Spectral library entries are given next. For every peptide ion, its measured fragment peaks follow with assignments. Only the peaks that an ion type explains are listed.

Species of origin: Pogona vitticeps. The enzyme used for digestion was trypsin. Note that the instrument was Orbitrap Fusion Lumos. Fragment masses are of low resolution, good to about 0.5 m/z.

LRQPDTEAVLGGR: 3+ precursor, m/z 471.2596
911.48 | 706 b8
840.41 | 413 b7
711.37 | 248 b6
693.42 | 179 b6-H2O
610.33 | 484 b5
572.44 | 649 y6
501.46 | 433 y5
456.46 | 280 b8++
402.27 | 1000 y4
398.33 | 281 b3
289.24 | 553 y3
272.20 | 162 y3-NH3
175.17 | 267 y1
Confidence: 0.99